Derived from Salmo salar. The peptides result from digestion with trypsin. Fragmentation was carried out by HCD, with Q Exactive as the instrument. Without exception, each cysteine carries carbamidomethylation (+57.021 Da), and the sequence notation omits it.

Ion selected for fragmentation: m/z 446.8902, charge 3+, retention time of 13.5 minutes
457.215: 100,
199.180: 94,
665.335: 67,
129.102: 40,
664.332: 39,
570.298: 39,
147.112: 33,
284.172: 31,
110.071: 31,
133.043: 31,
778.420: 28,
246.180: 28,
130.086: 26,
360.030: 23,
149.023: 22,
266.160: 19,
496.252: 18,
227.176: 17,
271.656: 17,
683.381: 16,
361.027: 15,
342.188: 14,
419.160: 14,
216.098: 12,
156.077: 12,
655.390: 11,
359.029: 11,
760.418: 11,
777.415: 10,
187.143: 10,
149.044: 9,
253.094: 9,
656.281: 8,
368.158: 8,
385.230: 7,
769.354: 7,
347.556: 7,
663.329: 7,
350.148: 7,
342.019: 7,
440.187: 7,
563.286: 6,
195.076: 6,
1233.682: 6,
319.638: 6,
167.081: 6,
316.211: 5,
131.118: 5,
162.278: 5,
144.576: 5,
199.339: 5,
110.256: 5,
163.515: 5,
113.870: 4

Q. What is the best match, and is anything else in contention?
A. {"RGQDILCPDHK": "almost certain, 99%"}

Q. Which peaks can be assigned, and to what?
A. y(1) (147.11); y(2) (284.17); y(4) (496.25); y(5) (656.28); b(3) (342.19); b(4) (457.22); b(5) (570.30); b(6) (683.38); y(1)-H2O (129.10); y(1)-NH3 (130.09); y(2)-H2O (266.16); y(5)-H2O++ (319.64); b(4)-NH3 (440.19); a(6) (655.39); PDH internal (350.15); imm H (110.07); imm C(cam) (133.04)

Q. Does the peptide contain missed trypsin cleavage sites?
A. 1 altogether: after R1.

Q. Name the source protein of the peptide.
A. Uncharacterized protein isoform X1 (LOC106605344, A0A1S3RWS0), residues 345 to 355.